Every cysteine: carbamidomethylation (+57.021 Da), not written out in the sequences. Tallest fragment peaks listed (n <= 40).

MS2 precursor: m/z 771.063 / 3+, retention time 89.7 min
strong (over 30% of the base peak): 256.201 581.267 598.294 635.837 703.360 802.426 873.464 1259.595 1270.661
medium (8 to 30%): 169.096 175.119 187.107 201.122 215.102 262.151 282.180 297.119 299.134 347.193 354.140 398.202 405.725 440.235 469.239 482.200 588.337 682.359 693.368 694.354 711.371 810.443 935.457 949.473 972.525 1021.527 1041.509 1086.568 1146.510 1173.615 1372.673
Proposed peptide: QGQGQVLVCAPSNVAVDQLAEK, near certain, 99%
PTMs: only the fixed ones
Share of listed intensity explained: 69%
Cleavages seen: 12 of 21
Protein: Regulator of nonsense transcripts 1 homolog (UPF1, Q9FJR0)
Stretches of unproven order: Q1-V6, C9-A10, Q18-L19, A20-K22
Explained peaks:
m/z 169.096: internal-AP
m/z 187.107: internal-VD-28
m/z 215.102: internal-VD
m/z 297.119: b3-17
m/z 299.134: internal-PSN
m/z 347.193: y3
m/z 354.140: b4-17
m/z 398.202: internal-PSNV
m/z 469.239: internal-PSNVA
m/z 482.200: b5-17
m/z 581.267: b6-17
m/z 588.337: y5
m/z 598.294: b6
m/z 635.837: y12(2+)
m/z 693.368: b7-18
m/z 694.354: b7-17
m/z 703.360: y6
m/z 711.371: b7
m/z 802.426: y7
m/z 810.443: b8
m/z 873.464: y8
m/z 972.525: y9
m/z 1041.509: b10
m/z 1086.568: y10
m/z 1173.615: y11
m/z 1270.661: y12

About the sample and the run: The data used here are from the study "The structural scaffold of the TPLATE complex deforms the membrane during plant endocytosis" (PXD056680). The sample was taken from Arabidopsis thaliana. The peptides come from proteins digested with trypsin.